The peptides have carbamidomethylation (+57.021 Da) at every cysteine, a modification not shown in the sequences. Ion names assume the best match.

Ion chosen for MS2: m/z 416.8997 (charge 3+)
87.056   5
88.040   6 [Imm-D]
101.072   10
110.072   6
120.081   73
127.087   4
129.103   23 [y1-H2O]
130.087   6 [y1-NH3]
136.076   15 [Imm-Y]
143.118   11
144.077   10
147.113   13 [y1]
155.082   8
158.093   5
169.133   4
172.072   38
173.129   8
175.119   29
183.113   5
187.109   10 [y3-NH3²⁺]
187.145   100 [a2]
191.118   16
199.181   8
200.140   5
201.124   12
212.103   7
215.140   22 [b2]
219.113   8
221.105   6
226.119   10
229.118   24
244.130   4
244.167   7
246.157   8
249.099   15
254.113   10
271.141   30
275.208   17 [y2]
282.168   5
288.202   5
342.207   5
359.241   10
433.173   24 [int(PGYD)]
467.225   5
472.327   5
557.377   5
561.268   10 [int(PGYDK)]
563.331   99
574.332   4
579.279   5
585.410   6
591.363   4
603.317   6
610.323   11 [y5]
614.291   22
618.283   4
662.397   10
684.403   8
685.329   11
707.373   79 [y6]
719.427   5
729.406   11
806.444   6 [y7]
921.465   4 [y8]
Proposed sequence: TLLDVPGYDKK
Confidence in the match: 0.99
Modified residues: none; Theoretical neutral mass: 1247.6762 Da; Mass error: +0.9 ppm; Share of listed intensity explained: 36%; Bond coverage: 7 of 10; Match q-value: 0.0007; Protein's organism: Sordaria macrospora

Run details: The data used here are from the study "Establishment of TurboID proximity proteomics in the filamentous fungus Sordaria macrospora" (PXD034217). Species: Sordaria macrospora. Sample conditions: material: mycelium; medium: Sordaria Westergaard's medium with 50 nM biotin and 40 mg/L arginine; time: 4 days growth; treatment: biotin boost 10 µM, 30 min; extract: biotin affinity purification (Strep-Tactin). Digestion: trypsin. The spectra were recorded on Q Exactive HF. Processing: isotope clusters collapsed and converted to charge 1; other peaks left as measured.